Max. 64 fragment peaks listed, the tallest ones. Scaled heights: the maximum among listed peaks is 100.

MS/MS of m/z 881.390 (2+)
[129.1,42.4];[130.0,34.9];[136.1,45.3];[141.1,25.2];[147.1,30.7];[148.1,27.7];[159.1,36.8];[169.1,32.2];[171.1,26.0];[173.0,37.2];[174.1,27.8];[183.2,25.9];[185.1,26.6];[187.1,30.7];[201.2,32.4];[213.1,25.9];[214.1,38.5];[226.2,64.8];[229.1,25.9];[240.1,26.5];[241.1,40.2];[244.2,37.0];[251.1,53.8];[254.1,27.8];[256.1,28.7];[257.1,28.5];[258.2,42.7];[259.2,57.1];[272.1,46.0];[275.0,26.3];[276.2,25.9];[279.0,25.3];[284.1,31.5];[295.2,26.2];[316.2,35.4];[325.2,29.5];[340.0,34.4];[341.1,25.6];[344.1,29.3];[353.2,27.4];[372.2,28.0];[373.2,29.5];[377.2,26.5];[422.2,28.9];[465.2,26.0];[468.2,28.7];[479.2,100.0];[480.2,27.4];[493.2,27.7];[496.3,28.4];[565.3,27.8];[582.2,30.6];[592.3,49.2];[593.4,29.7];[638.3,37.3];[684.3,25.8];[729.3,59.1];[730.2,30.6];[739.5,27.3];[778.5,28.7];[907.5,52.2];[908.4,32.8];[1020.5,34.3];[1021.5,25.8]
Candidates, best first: {"GDAST[Phospho]TEIEWLGFQK": "tentative", "GDASTT[Phospho]EIEWLGFQK": "doubtful", "GDAS[Phospho]TTEIEWLGFQK": "doubtful"}
Species: Mus musculus
Explained peaks (top candidate): 147.1 -> y1, 275.0 -> y2, 422.2 -> y3, 479.2 -> y4, 592.3 -> y5, 778.5 -> y6, 907.5 -> y7, 1020.5 -> y8, 173.0 -> b2, 244.2 -> b3, 129.1 -> y1-H2O, 226.2 -> b3-H2O, 159.1 -> imm W, 480.2 -> y4 13C, 908.4 -> y7 13C, 1021.5 -> y8 13C

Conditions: Material from Mus musculus was analysed. Analysis was carried out on Orbitrap Fusion Lumos. Low-resolution MS/MS; allow 0.5 m/z on fragment masses.